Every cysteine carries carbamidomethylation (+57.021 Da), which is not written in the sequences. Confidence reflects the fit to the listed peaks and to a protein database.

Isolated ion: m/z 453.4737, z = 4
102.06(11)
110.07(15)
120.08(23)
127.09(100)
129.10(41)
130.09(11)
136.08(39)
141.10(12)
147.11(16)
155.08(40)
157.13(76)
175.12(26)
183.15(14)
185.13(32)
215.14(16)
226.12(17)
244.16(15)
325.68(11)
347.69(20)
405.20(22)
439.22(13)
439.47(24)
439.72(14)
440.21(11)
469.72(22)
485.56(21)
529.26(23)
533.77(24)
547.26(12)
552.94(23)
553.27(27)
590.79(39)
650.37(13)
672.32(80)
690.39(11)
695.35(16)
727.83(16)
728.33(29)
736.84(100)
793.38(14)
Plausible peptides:
1) GPALEYNKEDRESFR - 0.99
Modifications: none; Molecular formula: C78H119N23O27; Error: +0.6 ppm; Share of listed intensity explained: 78%; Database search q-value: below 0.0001; From protein: Immunoglobulin-like domain-containing receptor 2 (Ildr2, B5TVM2); Measured neutral mass: 1809.866 Da
What each peak is: [(102.06, "immonium E"), (120.08, "immonium F"), (127.09, "a2"), (136.08, "immonium Y"), (155.08, "b2"), (157.13, "internal AL-CO"), (175.12, "y1"), (185.13, "internal AL"), (226.12, "b3"), (347.69, "y5++"), (405.20, "y6++"), (439.22, "y14++++"), (439.47, "y14++++ isotope"), (439.72, "y14++++ 2nd isotope"), (469.72, "y7++"), (529.26, "y12+++"), (533.77, "y8++"), (552.94, "y13+++"), (553.27, "y13+++ isotope"), (590.79, "y9++"), (672.32, "y10++"), (727.83, "y11-H2O++"), (728.33, "b7-NH3"), (736.84, "y11++"), (793.38, "y12++")]

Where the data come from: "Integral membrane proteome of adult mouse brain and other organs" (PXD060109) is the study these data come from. Material from Mus musculus was analysed. Experimental condition: genotype: wild type; material: forebrain; extract: integral membrane fraction (carbonate-extracted); time: adult. The peptides result from digestion with trypsin.